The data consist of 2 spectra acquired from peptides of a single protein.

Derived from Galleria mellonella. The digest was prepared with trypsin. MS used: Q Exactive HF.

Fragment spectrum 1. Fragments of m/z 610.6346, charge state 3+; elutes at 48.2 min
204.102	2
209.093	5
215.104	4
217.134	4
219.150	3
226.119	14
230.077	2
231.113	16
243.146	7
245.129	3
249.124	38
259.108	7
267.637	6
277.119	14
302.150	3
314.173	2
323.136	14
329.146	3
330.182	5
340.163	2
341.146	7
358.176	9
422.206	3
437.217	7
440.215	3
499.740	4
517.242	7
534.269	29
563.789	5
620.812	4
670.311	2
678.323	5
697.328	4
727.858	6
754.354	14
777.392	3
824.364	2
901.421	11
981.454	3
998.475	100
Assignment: EFVVDNKPFGYPFDR [99%]
Ion assignments: y8+ = 998.48, a2+ = 249.12, y4+ = 534.27, b2+ = 277.12, y6+ = 754.35, y7+ = 901.42, b3-H2O+ = 358.18, int(NK) = 243.15, y3+ = 437.22, y4-NH3+ = 517.24, b2-H2O+ = 259.11, y12++ = 727.86, y4++ = 267.64, y11++ = 678.32, y9++ = 563.79, int(PF-CO) = 217.13, y8++ = 499.74, y5+ = 697.33, y10++ = 620.81, int(VD) = 215.10, y8-NH3+ = 981.45, int(VDN) = 329.15, y13++ = 777.39, int(PF) = 245.13, int(PFG) = 302.15, int(VVD) = 314.17, y5-H2O++ = 340.16, int(DN) = 230.08

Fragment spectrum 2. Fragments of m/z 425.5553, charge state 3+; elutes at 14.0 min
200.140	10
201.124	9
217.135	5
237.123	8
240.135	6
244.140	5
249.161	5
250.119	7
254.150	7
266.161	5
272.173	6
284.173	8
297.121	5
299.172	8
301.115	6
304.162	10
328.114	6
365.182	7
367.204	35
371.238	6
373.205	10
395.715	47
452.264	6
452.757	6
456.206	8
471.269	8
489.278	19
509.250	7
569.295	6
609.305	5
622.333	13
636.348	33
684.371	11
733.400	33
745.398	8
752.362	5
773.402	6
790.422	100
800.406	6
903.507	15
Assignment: GENAIGPFK[Carbamidomethyl]ER [90%]
Ion assignments: y6+ = 790.42, y6++ = 395.72, y5++ = 367.20, y5+ = 733.40, y4+ = 636.35, y3+ = 489.28, y7+ = 903.51, y2+ = 304.16, y3-H2O+ = 471.27, int(NAI) = 299.17, y6-NH3+ = 773.40, b3+ = 301.12

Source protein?
Arylphorin-like (LOC113516215, A0ABM3N0F0).

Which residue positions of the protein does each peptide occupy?
GENAIGPFKER (251-261), EFVVDNKPFGYPFDR (644-658).

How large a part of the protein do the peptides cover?
26 of the 700 residues, or 4%.